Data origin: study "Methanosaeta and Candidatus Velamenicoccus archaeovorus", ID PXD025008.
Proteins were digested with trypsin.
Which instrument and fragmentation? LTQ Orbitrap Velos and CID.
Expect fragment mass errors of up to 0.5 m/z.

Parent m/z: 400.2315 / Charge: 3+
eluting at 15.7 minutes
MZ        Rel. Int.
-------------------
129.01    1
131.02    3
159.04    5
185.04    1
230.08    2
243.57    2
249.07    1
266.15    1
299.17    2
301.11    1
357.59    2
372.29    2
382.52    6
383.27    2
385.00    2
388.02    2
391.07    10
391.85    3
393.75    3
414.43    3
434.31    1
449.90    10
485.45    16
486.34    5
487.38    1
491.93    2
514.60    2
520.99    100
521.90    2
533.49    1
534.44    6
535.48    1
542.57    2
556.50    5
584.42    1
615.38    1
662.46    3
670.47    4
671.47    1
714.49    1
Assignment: SAAAAIVEPGKGK - high
Chemical formula: C52H91N15O17
Precursor error: +0.8 ppm
Intensity explained: 65%
Backbone bonds with an ion: 4 of 12
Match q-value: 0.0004
Peaks accounted for: 520.99 y11²⁺ | 485.45 y10²⁺ or b6 | 449.90 y9²⁺ | 159.04 b2 | 556.50 y12²⁺ | 131.02 a2 | 414.43 y8²⁺